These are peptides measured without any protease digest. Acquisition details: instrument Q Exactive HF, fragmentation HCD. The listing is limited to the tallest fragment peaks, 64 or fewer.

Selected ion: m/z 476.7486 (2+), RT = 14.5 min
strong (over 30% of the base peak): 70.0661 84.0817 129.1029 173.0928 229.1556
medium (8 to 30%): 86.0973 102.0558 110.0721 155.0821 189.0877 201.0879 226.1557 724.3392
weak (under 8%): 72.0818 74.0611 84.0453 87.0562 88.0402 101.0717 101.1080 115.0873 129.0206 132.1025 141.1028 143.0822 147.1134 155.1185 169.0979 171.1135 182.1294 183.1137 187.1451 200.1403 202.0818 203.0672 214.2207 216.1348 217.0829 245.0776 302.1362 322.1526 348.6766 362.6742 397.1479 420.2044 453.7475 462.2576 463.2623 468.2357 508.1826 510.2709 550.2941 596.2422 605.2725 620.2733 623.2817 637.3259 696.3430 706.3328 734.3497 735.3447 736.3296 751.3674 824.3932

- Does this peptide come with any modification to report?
  The answer is no.

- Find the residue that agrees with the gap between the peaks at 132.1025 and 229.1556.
  The residue mass of proline (P) is 97.0528, which matches the gap of 97.0531.

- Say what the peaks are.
  132.10 (y1); 229.16 (y2); 510.27 (y5); 824.39 (y8); 200.14 (b2); 724.34 (b7); 362.67 (b7++); 735.34 (y7-H2O); 736.33 (y7-NH3); 182.13 (b2-H2O); 183.11 (b2-NH3); 706.33 (b7-H2O); 101.11 (a1); 696.34 (a7); 468.24 (parent-NH3++); 322.15 (int SHP); 397.15 (int DGSH); 70.07 (imm P); 84.05 (imm Q-NH3); 84.08 (imm K-NH3); 86.10 (imm L/I); 88.04 (imm D); 101.07 (imm Q); 110.07 (imm H)

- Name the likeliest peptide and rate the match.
  KAQDGSHPL [99%]